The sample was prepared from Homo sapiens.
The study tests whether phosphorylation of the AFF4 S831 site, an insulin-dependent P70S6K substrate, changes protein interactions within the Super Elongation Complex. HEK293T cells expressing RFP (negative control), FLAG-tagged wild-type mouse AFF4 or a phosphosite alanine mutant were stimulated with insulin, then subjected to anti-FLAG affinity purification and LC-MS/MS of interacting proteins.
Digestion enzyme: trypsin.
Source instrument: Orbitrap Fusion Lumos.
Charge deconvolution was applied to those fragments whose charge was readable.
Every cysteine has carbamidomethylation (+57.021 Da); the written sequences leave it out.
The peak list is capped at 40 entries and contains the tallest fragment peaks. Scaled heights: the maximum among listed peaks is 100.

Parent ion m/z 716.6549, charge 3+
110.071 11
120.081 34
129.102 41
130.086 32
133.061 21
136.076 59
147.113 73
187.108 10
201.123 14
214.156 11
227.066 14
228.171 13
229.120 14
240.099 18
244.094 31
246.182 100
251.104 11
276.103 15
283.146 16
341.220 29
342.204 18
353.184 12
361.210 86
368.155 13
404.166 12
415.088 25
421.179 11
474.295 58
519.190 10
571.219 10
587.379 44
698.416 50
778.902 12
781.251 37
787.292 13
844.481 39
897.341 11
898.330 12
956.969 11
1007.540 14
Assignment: DQM(+15.99)QQQLNDYEQLLDVK, carrying an aluminium ion in place of three protons (+23.958 Da) at an undetermined site
Posterior probability: 90%
Precursor neutral mass: 2146.943 Da
Fragment ions: [(129.10, "y1-H2O"), (130.09, "y1-NH3"), (136.08, "immonium Y"), (147.11, "y1"), (201.12, "int LD-CO"), (228.17, "y2-H2O"), (229.12, "int LD"), (246.18, "y2"), (276.10, "int QM(+15.99)"), (342.20, "int LLD"), (361.21, "y3"), (415.09, "b3"), (474.30, "y4"), (587.38, "y5"), (698.42, "y6-NH3"), (781.25, "b6-H2O"), (844.48, "y7"), (1007.54, "y8")]